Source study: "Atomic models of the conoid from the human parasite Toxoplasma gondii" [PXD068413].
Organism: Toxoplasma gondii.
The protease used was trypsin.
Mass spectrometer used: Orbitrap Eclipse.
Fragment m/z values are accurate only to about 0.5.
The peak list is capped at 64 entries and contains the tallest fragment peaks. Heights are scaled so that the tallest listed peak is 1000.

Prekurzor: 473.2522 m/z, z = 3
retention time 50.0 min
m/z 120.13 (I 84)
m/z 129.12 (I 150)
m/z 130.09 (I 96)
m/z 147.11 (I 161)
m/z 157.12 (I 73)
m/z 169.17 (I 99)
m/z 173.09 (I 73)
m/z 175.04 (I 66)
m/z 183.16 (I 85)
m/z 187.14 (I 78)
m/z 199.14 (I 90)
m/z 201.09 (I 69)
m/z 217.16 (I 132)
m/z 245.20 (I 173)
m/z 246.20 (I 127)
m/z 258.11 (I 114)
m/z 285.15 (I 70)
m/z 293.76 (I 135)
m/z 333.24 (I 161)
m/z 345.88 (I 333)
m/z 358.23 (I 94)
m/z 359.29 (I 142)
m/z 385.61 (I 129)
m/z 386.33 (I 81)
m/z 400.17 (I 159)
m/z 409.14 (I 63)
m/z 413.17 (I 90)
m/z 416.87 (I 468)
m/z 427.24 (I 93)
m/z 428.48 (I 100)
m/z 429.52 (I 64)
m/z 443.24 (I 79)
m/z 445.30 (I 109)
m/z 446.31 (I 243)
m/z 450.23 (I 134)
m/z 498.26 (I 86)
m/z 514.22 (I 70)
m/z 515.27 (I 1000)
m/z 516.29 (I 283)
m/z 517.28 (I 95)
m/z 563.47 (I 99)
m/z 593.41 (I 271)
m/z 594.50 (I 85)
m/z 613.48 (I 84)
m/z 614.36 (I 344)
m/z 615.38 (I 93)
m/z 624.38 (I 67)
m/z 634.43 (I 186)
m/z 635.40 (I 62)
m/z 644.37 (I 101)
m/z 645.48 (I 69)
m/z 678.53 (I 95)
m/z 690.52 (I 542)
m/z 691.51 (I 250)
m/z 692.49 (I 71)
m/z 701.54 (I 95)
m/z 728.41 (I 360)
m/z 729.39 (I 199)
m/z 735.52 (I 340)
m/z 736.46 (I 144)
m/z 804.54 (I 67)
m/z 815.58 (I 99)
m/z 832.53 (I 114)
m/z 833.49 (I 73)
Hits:
  DRQDVNPFLSVK, probability 0.99
Theoretical neutral mass: 1416.7361 Da; Precursor error: -1.0 ppm; Bond coverage: 9 of 11; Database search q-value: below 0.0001
Fragment annotation: 120.13 imm F, 129.12 y1-H2O, 147.11 y1, 246.20 y2, 258.11 b4^2+, 333.24 y3, 345.88 y6^2+, 400.17 b3, 413.17 b7^2+, 446.31 y4, 498.26 b4-NH3, 515.27 b4, 516.29 b4 M+1, 593.41 y5, 594.50 y5 M+1, 614.36 b5, 615.38 b5 M+1, 690.52 y6, 691.51 y6 M+1, 728.41 b6, 729.39 b6 M+1, 804.54 y7